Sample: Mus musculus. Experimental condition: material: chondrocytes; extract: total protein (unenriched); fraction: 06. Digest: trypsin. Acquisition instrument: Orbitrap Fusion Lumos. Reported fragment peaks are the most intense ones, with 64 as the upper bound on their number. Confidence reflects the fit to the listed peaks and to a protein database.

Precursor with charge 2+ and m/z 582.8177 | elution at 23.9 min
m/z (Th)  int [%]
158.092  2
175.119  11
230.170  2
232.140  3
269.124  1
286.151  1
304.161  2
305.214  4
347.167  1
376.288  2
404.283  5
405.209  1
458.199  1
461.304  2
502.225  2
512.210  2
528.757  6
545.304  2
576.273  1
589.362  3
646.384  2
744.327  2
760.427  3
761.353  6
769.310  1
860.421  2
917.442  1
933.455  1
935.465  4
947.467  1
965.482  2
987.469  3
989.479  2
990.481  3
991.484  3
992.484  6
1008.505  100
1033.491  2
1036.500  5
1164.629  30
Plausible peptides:
* (+304.21)-VGQGNTER [0.99]
Modified residues: a TMTpro tag on the N-terminus
Formula: C41[13C]7H82N14[15N]2O17
Theoretical neutral mass: 1163.6219 Da
Precursor mass error: -0.9 ppm
Bonds covered: 7 of 7
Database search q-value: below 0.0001
Precursor neutral mass: 1163.621 Da
Residues the ladder does not order: none
Peak labels: 158.092 -> y1-NH3, 175.119 -> y1, 286.151 -> y2-H2O, 304.161 -> y2, 305.214 -> cleaved tag, 376.288 -> a1, 404.283 -> b1, 405.209 -> y3, 461.304 -> b2, 502.225 -> y4-NH3, 576.273 -> y5, 589.362 -> b3, 646.384 -> b4, 744.327 -> y7-NH3, 760.427 -> b5, 761.353 -> y7, 1164.629 -> precursor